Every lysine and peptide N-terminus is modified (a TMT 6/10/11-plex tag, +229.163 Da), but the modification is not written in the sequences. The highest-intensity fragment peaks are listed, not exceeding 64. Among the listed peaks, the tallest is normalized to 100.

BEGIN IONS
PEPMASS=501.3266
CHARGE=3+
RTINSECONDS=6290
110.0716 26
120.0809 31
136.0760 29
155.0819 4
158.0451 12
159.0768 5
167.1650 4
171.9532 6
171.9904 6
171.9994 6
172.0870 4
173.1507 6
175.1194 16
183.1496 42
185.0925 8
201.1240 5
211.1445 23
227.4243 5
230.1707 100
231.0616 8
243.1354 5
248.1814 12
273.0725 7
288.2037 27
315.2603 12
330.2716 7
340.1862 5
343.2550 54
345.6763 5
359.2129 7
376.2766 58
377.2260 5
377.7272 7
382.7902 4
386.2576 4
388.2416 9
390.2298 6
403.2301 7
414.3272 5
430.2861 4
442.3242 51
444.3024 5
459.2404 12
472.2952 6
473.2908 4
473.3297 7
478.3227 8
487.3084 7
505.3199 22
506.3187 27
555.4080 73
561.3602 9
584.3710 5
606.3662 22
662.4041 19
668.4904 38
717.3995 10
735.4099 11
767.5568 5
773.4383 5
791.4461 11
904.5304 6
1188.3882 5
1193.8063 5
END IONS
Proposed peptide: LVILVETEK
Conf.: 99%
Modifications: only the fixed ones | Error: +3.1 ppm | Bonds covered: 8 of 8 | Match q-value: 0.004 | From protein: Phosphatidylinositol 3,4,5-trisphosphate 5-phosphatase 1 (INPP5D, Q92835) | Order taken from the database: none
Identified fragments:
y1+ +K: 376.28
y2+ +E: 505.32
y3+ +T: 606.37
y4+ +E: 735.41
b1+ +L: 343.26
b2+ +V: 442.32
b3+ +I: 555.41
b4+ +L: 668.49
b5+ +V: 767.56
y2-H2O+: 487.31
y4-H2O+: 717.40
a1+: 315.26
a2+: 414.33
tag ion: 230.17

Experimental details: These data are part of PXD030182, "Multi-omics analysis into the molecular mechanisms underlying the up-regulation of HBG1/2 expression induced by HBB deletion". organism=Homo sapiens. Recorded for this sample: strain: HUDEP2; material: cells; mixed conditions: wild type and HBB knockout. The proteins were cleaved with trypsin. MS/MS on LTQ Orbitrap, fragmentation by HCD.